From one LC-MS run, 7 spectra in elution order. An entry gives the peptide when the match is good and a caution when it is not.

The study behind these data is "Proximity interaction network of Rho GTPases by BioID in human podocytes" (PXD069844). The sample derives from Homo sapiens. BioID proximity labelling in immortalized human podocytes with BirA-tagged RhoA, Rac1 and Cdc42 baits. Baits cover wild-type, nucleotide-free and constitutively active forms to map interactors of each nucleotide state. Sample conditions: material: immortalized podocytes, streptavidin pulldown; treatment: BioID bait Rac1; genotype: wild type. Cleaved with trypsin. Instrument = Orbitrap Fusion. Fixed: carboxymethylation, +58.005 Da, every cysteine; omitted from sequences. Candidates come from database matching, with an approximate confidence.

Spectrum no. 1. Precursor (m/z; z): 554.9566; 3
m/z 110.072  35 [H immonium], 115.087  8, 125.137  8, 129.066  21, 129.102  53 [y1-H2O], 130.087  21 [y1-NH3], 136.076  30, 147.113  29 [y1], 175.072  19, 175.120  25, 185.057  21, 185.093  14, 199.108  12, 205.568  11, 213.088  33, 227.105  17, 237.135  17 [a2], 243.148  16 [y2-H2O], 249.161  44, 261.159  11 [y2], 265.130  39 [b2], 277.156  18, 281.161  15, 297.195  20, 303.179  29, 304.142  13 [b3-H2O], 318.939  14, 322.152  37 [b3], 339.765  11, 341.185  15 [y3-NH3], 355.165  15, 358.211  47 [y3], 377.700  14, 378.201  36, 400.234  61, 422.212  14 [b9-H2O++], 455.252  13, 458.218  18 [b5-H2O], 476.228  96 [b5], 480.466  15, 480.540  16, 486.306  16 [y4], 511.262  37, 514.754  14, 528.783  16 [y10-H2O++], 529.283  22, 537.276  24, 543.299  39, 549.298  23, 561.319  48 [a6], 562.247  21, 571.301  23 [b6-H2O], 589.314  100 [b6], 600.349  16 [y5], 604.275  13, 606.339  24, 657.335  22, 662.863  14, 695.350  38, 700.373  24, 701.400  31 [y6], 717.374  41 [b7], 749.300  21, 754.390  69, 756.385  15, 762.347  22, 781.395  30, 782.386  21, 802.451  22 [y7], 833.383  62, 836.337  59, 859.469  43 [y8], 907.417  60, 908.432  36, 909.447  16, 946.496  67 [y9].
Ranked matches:
* [Formyl]-VHGPGIQSGTTNKPNK - fairly high, 90%

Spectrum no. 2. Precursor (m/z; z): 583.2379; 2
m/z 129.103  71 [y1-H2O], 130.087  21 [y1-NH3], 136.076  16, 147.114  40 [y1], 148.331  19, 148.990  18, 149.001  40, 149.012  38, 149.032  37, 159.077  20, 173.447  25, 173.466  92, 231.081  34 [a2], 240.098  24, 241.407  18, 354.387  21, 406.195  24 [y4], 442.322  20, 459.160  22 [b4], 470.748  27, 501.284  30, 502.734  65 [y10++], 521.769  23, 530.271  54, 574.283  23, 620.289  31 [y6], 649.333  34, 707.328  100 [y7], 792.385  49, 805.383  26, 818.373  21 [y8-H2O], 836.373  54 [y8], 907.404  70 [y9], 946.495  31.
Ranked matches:
* CPAESVDSS[Formyl]GK - low, 45%
* CPAESVDS[Formyl]SGK - low, 45%
These differ only in where the modification sits.

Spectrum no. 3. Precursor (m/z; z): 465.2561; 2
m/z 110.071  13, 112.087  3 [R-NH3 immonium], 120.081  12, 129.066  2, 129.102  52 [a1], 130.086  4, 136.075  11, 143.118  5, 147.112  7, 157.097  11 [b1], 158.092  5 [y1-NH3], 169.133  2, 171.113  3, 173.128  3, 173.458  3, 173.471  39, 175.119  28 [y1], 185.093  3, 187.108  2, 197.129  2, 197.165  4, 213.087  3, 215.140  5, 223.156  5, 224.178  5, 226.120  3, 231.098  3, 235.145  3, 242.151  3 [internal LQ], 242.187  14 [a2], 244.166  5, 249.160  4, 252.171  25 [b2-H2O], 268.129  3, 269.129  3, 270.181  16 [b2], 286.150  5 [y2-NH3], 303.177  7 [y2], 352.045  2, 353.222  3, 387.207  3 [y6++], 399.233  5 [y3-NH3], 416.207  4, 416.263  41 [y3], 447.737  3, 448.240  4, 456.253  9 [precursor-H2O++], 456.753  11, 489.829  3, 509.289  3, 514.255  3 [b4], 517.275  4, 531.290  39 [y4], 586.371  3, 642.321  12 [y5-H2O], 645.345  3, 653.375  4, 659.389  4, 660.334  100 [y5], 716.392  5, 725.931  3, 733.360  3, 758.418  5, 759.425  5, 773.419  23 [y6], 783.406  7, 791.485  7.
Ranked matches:
* [Formyl]-KIEDLQR - low, 45%
* K[Formyl]IEDLQR - low, 45%
These differ only in where the modification sits.

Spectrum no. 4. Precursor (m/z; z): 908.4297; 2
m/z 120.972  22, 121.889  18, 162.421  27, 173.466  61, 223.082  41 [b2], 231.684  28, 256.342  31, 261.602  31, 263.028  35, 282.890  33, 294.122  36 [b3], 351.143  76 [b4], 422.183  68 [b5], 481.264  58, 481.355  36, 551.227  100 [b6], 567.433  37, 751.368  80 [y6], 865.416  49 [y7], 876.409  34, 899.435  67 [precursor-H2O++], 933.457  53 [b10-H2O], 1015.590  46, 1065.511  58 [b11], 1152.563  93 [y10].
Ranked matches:
* [Formyl]-HGAGAEISTVNPEQYSK - fairly high, 85%

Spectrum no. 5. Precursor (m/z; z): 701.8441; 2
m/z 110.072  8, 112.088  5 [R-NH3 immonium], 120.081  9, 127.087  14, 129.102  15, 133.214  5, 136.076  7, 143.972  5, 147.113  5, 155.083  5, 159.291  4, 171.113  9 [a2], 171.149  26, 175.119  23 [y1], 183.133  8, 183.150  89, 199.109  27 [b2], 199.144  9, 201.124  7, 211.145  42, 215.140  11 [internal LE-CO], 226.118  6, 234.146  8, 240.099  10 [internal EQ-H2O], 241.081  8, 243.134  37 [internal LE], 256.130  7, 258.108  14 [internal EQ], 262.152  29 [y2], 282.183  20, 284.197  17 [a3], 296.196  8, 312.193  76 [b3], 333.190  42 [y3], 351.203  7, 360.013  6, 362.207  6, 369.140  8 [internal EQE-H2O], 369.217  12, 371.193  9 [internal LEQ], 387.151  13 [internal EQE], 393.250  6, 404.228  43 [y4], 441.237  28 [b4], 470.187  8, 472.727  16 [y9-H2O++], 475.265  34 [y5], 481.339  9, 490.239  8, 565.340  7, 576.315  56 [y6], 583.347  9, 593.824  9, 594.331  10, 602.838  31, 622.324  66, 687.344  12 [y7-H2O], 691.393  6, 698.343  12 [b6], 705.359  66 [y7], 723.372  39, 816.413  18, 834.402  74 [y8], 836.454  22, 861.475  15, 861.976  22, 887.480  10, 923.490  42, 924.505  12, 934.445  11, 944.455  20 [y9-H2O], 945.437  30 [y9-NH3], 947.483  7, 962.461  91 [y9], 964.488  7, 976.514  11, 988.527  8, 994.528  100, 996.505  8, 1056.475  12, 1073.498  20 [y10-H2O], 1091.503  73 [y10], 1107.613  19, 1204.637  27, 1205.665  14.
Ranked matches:
* [Formyl]-AVLEQEETAAASR - fairly high, 90%

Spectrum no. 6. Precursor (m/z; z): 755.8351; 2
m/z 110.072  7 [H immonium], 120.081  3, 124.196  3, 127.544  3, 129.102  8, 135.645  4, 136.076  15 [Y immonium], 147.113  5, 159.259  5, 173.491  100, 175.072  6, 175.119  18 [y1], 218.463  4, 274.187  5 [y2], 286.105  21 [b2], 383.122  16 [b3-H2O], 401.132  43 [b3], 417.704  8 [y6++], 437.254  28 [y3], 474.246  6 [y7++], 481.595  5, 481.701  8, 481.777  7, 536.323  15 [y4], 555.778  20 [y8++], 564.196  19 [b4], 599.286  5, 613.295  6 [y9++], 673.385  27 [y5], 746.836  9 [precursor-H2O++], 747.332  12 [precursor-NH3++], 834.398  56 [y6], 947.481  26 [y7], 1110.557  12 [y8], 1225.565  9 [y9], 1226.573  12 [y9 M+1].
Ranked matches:
* [Formyl]-EQDYLCHVYVR - fairly high, 90%

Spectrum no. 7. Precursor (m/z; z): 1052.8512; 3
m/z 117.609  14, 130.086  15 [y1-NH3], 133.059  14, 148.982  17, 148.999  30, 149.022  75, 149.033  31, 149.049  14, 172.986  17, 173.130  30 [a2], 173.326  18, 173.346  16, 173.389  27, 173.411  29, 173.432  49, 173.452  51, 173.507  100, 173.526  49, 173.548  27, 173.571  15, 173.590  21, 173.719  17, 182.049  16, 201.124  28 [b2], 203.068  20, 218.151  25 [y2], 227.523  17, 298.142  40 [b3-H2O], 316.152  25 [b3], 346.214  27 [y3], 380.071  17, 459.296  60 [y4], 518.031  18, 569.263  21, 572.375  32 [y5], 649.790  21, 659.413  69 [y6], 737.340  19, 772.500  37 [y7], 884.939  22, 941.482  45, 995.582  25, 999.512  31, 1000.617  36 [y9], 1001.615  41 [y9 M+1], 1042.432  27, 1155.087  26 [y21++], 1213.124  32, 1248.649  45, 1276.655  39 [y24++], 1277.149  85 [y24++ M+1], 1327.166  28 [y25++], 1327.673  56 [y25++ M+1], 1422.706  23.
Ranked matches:
* LSDSTTGADSLLDISSEADQQDLLSLLQAK and a sodium ion in place of a proton (+21.982 Da), position not fixed by the fragments - low, 40%